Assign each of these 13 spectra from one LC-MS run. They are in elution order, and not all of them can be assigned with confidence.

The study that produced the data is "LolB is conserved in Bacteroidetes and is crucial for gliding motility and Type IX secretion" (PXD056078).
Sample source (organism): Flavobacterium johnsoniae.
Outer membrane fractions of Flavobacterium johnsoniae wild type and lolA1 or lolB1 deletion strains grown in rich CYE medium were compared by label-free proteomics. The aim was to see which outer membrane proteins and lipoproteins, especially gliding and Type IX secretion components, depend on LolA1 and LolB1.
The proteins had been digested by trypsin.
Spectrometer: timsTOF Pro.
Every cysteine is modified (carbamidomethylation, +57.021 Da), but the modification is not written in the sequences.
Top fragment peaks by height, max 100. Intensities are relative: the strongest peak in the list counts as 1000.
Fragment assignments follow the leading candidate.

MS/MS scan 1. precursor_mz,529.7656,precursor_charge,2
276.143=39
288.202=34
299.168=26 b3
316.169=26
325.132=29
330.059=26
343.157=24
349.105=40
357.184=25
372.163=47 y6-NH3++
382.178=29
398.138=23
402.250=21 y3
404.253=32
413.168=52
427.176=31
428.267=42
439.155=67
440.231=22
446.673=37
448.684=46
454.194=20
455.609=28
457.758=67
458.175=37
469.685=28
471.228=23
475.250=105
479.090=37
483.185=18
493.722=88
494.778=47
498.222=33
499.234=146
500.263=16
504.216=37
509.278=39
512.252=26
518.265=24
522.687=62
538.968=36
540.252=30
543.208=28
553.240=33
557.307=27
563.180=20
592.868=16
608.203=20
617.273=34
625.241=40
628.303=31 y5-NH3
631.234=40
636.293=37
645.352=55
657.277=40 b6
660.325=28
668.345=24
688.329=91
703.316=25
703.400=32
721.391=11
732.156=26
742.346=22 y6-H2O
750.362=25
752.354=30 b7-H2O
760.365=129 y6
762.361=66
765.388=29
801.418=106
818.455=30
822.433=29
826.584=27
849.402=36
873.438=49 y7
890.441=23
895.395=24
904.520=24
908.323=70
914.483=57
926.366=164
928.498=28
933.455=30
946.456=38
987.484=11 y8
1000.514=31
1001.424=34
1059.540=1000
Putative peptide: ANIDQDINR, highly likely
Cleavages seen: 4 of 8
Order not fixed by the main ion series: D4-D6, I7-R9

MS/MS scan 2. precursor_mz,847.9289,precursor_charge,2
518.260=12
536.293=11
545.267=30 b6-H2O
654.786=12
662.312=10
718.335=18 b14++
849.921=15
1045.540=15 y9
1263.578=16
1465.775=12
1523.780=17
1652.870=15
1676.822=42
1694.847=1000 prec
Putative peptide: TAGGYISNASRNENIK, about even

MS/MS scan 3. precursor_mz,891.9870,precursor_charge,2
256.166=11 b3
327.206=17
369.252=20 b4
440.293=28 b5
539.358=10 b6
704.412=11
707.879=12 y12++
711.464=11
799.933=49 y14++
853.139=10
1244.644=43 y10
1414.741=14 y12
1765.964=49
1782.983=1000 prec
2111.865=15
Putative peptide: AIALAVQNNQNLRTEK, highly likely
Cleavages seen: 5 of 15
Order not fixed by the main ion series: A1-I2, Q7-K16

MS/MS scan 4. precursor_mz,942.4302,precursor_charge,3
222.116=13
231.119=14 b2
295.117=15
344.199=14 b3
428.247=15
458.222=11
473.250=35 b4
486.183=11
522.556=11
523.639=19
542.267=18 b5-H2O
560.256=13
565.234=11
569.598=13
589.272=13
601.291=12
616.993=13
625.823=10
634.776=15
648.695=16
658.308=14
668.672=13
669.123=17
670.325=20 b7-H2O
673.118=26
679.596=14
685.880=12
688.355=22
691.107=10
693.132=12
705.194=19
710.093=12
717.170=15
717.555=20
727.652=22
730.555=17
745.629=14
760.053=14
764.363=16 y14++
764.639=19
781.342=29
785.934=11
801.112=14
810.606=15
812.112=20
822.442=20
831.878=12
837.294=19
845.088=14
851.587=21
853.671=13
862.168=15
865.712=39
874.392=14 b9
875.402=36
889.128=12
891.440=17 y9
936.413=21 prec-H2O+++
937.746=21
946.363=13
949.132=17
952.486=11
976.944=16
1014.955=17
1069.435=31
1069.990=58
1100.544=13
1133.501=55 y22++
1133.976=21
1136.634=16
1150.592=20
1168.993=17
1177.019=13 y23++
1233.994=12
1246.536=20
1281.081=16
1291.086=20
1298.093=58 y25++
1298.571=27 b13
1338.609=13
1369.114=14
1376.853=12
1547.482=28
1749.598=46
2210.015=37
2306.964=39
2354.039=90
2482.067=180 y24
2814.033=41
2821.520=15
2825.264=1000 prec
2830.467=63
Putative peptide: VMIESGAGESSSYTDKEYSDAGAEITK, highly likely
Cleavages seen: 7 of 26
Order not fixed by the main ion series: V1-M2, G6-E9, S10-Y13, T14-Y18, S19-K27

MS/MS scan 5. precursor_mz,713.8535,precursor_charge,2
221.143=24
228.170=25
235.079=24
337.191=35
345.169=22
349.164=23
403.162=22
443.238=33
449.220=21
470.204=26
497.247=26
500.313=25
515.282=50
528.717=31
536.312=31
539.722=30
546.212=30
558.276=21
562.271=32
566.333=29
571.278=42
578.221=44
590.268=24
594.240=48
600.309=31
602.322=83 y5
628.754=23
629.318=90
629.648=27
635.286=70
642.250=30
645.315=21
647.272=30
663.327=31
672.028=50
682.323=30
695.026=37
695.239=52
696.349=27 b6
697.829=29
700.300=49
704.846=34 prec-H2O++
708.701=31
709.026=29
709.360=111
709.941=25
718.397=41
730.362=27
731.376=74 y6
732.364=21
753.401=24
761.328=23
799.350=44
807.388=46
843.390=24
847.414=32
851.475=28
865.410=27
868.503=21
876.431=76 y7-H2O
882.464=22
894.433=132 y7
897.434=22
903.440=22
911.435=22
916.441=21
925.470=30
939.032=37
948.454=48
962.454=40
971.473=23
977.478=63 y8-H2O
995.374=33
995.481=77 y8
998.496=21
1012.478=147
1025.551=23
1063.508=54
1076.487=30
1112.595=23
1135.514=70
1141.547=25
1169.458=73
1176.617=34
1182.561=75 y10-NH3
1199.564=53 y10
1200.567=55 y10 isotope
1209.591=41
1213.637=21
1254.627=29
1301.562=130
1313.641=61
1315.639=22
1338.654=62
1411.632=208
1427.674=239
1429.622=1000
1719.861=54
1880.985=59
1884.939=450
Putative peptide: INGFTYEEIANR, highly likely
Cleavages seen: 5 of 11
Order not fixed by the main ion series: I1-N2, G3-F4, E8-R12
Another precursor seems to contribute: TAIQTLYPM(ox)TDR [z=2] - b5 515.282, y5 635.286, y7 911.435, y8 1012.478

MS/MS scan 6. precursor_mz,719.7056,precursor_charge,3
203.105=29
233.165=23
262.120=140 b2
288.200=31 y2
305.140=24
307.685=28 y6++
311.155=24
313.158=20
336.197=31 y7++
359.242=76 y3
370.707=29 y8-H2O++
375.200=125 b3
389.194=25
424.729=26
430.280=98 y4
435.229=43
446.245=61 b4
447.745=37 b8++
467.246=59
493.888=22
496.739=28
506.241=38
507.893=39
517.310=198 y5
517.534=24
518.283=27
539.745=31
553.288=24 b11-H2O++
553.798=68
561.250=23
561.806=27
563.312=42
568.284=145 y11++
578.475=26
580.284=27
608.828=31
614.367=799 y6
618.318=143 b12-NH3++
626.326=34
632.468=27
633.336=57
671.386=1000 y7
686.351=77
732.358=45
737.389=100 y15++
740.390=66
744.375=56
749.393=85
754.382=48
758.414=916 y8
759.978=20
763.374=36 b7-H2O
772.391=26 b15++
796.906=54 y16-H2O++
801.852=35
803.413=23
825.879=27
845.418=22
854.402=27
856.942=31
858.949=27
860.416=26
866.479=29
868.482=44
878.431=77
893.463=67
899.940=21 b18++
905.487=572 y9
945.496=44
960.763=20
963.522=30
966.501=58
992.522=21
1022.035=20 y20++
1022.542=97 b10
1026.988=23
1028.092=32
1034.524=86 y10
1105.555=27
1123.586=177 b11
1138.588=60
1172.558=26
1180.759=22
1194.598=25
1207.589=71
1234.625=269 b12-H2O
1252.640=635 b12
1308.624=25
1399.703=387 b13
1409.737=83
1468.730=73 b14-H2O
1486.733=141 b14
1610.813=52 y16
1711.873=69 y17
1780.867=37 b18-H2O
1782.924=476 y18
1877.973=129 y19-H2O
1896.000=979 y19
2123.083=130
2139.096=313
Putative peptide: NFIATHPIAGTEFSGPSAAIR, almost certain
Cleavages seen: 17 of 20
Order not fixed by the main ion series: P7-I8, A9-G10, I20-R21

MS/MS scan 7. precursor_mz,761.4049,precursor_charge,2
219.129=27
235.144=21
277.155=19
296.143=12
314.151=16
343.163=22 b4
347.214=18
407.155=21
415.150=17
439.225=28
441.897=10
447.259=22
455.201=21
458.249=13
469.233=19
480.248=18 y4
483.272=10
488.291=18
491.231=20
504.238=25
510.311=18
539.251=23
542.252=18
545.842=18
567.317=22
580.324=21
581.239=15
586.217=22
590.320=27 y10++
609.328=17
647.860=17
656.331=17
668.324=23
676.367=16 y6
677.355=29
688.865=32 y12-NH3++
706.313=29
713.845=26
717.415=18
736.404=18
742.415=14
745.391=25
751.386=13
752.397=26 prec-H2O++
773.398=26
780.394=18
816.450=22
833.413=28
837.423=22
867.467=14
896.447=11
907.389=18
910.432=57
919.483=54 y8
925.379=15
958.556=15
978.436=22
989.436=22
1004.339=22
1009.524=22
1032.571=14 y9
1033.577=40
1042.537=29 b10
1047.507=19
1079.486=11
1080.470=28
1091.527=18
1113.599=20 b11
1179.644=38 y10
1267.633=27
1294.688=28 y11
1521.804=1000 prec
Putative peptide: GAVDFLDKPVAFDK, highly likely
Cleavages seen: 7 of 13
Order not fixed by the main ion series: G1-V3, D7-K8, P9-V10, F12-K14

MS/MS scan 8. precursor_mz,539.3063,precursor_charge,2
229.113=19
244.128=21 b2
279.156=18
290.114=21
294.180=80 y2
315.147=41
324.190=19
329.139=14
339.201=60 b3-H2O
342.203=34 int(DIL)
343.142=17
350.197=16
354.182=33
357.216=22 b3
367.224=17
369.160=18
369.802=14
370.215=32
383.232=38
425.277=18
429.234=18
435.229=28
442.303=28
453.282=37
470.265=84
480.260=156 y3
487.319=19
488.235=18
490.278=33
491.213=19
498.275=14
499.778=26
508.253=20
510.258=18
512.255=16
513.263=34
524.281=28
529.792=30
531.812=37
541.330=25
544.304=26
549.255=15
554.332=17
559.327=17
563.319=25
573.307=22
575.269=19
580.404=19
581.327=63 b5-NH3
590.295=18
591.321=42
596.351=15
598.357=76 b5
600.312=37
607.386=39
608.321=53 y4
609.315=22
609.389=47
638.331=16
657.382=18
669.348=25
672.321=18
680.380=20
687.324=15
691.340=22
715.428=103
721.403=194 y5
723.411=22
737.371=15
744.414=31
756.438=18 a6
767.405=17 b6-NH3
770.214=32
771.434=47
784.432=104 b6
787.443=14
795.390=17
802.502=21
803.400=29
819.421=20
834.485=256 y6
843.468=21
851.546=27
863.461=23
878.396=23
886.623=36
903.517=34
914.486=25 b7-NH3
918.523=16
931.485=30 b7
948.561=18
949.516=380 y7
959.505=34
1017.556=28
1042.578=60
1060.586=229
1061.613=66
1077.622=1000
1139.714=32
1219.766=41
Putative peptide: KDILQWFK, almost certain
Cleavages seen: 7 of 7
Order not fixed by the main ion series: none

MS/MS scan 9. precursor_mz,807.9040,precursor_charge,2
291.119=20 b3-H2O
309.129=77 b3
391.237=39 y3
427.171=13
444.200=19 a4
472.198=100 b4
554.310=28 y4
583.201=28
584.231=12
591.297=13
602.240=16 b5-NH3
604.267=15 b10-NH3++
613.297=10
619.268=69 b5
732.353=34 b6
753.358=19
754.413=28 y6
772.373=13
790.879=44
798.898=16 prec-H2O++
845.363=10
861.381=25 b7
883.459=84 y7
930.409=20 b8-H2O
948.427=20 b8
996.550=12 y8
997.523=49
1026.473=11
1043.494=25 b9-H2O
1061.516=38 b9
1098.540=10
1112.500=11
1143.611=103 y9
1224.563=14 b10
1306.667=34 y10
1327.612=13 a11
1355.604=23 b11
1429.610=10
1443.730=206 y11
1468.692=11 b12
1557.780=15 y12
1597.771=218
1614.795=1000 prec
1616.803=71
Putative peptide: GNHYFLESLYMLK, almost certain
Cleavages seen: 12 of 12
Order not fixed by the main ion series: none

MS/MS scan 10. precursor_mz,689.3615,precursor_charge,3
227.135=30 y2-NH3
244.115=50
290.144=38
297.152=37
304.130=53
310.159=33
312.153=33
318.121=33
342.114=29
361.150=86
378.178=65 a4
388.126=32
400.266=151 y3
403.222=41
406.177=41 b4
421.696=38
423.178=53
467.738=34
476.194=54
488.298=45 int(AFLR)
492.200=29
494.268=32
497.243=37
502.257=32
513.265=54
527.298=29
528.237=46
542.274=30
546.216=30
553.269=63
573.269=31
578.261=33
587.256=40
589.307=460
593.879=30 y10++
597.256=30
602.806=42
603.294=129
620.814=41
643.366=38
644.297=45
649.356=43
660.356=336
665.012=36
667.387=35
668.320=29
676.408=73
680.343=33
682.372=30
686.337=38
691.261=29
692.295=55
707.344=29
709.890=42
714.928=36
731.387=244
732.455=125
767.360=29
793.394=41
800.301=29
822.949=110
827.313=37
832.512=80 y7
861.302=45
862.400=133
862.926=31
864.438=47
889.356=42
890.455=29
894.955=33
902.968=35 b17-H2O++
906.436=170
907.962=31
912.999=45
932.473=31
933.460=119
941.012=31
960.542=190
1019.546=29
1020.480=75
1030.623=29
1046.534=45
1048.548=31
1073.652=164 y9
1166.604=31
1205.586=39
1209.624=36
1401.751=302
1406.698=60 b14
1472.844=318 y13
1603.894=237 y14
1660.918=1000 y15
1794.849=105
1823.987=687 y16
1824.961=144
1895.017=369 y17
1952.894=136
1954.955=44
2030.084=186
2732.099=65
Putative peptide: GNAYGMANTLLQTAFLRPK, almost certain
Cleavages seen: 10 of 18
Order not fixed by the main ion series: G1-N2, A7-T9, L11-Q12, T13-A14, F15-L16, R17-K19

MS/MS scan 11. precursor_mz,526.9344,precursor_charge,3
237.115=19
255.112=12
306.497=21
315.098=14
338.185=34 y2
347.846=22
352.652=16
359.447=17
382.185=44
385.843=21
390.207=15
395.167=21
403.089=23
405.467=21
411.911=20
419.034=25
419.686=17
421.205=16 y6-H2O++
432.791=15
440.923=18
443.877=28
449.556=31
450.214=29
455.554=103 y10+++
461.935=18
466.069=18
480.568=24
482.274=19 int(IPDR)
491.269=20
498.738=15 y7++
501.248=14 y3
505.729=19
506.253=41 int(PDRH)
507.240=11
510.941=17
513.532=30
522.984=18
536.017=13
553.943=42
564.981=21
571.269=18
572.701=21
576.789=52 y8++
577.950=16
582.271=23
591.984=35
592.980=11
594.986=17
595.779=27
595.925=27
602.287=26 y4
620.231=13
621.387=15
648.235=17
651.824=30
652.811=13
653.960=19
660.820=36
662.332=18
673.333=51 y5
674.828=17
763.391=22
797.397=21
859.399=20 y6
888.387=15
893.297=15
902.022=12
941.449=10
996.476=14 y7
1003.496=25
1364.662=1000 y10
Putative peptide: TIPDRHWATYYR, almost certain
Cleavages seen: 8 of 11
Order not fixed by the main ion series: T1-I2, P3-D4, Y11-R12

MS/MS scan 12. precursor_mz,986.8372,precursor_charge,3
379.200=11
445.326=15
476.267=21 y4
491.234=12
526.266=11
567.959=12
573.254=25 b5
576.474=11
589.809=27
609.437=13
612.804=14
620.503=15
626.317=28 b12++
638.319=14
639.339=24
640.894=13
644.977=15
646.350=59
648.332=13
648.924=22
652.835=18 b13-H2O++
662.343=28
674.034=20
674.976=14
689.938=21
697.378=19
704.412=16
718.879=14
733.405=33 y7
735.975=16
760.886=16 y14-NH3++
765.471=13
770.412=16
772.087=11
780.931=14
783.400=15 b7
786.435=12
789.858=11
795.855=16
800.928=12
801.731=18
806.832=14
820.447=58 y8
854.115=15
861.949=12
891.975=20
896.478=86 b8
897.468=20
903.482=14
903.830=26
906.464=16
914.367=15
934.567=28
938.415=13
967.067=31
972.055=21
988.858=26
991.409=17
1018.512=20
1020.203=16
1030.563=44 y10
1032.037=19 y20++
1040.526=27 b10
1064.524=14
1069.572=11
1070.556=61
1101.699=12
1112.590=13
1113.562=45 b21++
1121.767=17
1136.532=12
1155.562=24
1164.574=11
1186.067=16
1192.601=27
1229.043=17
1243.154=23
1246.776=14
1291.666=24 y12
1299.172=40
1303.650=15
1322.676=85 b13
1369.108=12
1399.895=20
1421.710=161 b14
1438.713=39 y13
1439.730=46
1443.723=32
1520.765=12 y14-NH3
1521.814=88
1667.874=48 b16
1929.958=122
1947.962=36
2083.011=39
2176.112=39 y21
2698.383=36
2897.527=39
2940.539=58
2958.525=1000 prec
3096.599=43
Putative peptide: DVDKDPLLGSNPAVVFNM(ox)PLSSGLLTDK, highly likely
Cleavages seen: 13 of 27
Order not fixed by the main ion series: D1-D5, P6-L7, G9-S10, N11-P12, N17-M18, P19-L20, S22-L24, L25-K28

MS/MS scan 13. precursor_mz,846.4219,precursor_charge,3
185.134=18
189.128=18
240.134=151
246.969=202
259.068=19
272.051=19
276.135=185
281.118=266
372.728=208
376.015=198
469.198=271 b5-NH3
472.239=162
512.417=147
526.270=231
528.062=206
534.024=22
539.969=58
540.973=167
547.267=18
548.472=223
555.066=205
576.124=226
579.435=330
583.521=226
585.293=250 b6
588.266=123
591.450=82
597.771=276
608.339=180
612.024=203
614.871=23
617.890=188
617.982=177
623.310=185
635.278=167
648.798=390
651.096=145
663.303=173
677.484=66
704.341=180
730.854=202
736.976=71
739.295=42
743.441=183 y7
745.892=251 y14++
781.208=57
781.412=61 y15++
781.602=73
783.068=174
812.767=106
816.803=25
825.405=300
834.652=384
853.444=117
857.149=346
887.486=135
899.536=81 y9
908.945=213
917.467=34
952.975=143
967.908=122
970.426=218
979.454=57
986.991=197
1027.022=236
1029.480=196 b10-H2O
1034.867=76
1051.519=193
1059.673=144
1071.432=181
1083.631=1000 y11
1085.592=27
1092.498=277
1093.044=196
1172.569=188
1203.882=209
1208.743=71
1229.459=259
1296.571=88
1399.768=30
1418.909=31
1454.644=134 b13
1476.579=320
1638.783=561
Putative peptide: SGNLNVDEFAFEMPSGVPASLLSR, highly likely
Cleavages seen: 6 of 23
Order not fixed by the main ion series: S1-V6, D7-F9, F11-M13, P14-S15, G16-V17, P18-R24